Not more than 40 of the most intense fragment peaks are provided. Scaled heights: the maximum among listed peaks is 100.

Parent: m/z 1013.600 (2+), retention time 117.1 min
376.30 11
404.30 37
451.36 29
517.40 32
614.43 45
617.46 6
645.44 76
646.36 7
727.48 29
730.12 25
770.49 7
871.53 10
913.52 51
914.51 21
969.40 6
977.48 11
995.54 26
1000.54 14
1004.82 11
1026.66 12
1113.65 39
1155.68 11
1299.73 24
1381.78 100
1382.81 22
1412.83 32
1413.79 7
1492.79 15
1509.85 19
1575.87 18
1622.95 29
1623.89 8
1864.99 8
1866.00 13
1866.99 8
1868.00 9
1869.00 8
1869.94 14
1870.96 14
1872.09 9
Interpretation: [TMTpro]-VIQPEEIWLYK[TMTpro] - 99%
Molecular formula: C85[13C]14H154N16[15N]4O24
Matched intensity: 82%
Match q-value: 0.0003
From protein: Phospholipid phosphatase 4 (Plpp4, A0ABK0KWX4)
Location: 30-40
Measured neutral mass: 2025.185 Da
Fragment annotation:
a1 376.30
b1 404.30
y1 451.36
b2 517.40
y2 614.43
a3 617.46
b3 645.44
b3 13C 646.36
y3 727.48
b5 871.53
y4 913.52
y4 13C 914.51
b6 1000.54
precursor-H2O++ 1004.82
y5 1026.66
b7 1113.65
y6 1155.68
b8 1299.73
y8 1381.78
y8 13C 1382.81
b9 1412.83
b9 13C 1413.79
y9-NH3 1492.79
y9 1509.85
b10 1575.87
y10 1622.95
y10 13C 1623.89

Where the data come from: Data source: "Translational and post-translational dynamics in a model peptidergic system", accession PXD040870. Species of origin: Rattus norvegicus. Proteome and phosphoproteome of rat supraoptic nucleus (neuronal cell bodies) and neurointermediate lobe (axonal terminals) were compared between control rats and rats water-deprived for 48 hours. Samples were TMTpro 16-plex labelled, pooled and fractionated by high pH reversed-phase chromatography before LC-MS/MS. Recorded for this sample: strain: Sprague Dawley; material: supraoptic nucleus (neuronal cell bodies); group: treatments mixed within TMT plex: control and 48 h water deprivation; fraction: 13. For digestion, trypsin was used. Spectra from Orbitrap Fusion Lumos, fragmentation method CID. The fragment scans are low resolution (about ±0.5 m/z).